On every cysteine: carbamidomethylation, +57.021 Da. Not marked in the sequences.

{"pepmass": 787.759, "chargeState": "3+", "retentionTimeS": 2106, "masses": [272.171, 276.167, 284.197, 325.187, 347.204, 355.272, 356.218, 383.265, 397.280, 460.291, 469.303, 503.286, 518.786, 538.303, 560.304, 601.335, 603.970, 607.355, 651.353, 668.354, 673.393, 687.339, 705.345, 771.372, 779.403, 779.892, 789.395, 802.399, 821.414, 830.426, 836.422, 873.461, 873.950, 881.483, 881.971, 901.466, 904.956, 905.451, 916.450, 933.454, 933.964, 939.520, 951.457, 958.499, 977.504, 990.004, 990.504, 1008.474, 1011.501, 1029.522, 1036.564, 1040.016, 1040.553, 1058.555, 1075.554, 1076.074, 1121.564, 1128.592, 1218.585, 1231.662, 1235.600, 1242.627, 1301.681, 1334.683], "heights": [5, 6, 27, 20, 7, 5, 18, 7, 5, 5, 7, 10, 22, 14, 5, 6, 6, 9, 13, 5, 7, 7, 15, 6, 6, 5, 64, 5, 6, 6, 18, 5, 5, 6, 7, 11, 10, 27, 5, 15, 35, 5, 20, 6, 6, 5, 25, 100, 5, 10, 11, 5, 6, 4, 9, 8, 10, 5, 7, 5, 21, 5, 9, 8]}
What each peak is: 272.171 [y2]; 601.335 [y5]; 1231.662 [y11]; 904.956 [y16++]; 933.454 [y17++]; 990.004 [y18++]; 284.197 [b3]; 383.265 [b4]; 901.466 [y17-CH4SO++]; 1036.564 [b20-H2O++]; 355.272 [a4]
Peptide call: VLAVLGPGEFFGEM(ox)AIISNKPR
Match confidence: 90%
PTMs: oxidation on M14
Monoisotopic mass: 2360.2562 Da
Share of listed intensity explained: 14%
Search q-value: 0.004
Protein: Cyclic nucleotide-binding domain protein (MXAN_2702, Q1D8V4)
Protein's organism: Myxococcus xanthus

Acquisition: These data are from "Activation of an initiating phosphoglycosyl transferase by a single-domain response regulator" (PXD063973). The sample was taken from Myxococcus xanthus DK 1622. The sample: strain: DK1622 background; material: cells. Enzyme used for proteolysis: trypsin. Fragmentation was carried out by HCD, with Orbitrap Exploris 480 as the instrument.